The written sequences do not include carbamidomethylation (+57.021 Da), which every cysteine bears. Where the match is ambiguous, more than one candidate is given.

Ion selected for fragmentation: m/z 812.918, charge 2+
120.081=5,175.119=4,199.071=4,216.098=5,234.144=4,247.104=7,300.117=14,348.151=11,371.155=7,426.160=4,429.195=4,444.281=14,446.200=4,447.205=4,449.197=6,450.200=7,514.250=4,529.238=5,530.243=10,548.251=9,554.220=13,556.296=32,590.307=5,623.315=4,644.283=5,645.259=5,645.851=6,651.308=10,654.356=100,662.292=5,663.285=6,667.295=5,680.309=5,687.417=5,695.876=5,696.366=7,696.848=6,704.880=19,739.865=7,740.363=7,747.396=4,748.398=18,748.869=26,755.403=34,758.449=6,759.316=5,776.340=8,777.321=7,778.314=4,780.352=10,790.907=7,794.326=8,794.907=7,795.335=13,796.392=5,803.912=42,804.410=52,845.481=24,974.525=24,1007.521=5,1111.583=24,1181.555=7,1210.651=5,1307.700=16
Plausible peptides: {"DTTPVHESASRPLSK": "very strong"}
Share of listed intensity explained: 64%
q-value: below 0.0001
Neutral mass: 1623.821 Da
Order not shown by the fragments: S10-R11, P12-L13
Peaks accounted for: [(199.07, "b2-H2O"), (234.14, "y2"), (300.12, "b3-H2O"), (444.28, "y4"), (514.25, "b5"), (556.30, "y10++"), (623.32, "a6"), (651.31, "b6"), (654.36, "y12++"), (687.42, "y6"), (695.88, "y13-H2O++"), (696.37, "y13-NH3++"), (704.88, "y13++"), (739.87, "b14++"), (740.36, "b14++ iso1"), (755.40, "y14++"), (758.45, "y7"), (780.35, "b7"), (803.91, "parent-H2O++"), (804.41, "parent-NH3++"), (845.48, "y8"), (974.53, "y9"), (1111.58, "y10"), (1181.56, "b11"), (1210.65, "y11"), (1307.70, "y12")]

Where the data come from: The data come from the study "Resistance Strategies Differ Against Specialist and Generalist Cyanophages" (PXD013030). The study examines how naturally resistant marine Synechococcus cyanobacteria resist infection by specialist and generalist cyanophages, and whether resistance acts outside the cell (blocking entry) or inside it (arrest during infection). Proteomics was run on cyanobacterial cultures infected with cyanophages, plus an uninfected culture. The sample: organism: Synechococcus; treatment: cyanophage infection. The digesting enzyme was trypsin. Recorded with HCD fragmentation (instrument: Q Exactive).